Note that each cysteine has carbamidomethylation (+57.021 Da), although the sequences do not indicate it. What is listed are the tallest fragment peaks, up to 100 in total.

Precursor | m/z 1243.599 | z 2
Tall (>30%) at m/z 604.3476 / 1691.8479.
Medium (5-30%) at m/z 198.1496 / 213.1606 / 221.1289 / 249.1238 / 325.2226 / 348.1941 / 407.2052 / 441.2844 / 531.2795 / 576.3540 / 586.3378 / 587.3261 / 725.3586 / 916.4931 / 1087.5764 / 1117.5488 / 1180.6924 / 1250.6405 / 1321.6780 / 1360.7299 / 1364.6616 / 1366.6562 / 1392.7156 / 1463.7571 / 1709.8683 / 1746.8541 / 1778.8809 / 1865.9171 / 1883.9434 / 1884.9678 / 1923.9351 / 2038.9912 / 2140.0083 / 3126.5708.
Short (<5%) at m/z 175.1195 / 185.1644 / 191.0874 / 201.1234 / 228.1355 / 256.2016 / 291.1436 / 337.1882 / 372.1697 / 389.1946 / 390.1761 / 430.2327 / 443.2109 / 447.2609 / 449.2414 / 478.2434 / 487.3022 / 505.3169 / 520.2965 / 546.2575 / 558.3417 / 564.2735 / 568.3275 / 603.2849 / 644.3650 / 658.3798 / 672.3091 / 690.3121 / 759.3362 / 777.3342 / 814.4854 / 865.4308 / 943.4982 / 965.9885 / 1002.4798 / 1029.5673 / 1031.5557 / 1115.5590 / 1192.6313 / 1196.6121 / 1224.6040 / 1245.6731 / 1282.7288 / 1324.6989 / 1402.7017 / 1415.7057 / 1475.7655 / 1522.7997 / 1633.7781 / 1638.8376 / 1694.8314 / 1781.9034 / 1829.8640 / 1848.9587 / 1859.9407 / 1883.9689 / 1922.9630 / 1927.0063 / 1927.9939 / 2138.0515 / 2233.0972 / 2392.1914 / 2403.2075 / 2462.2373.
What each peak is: 1691.8479 y17, 1321.6780 y13, 1392.7156 y14, 1087.5764 y11, 1250.6405 y12, 1778.8809 y18, 249.1238 b2, 1463.7571 y15, 221.1289 a2, 1865.9171 y19, 348.1941 b3, 814.4854 y8, 658.3798 y7, 564.2735 b5, 690.3121 b7-H2O, 603.2849 b6-H2O, 201.1234 y2-H2O, 449.2414 b4, 546.2575 b5-H2O
Match: TFVTDGSSPMAAAYGSERPALGTLS
Match probability: 98%
Mods: none | Elemental formula: C107H168N28O38S | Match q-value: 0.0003 | Stretches of unproven order: T1-F2, P9-M10, G15-E17, P19-S25

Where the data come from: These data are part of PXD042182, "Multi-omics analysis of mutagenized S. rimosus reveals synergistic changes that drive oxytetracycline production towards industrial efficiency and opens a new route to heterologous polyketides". Sampled organism(s): Streptomyces rimosus subsp. rimosus. Experimental condition: material: cells. Cleaved with trypsin. The mass spectrometer was Q Exactive HF. Charge deconvolution was applied to those fragments whose charge was readable.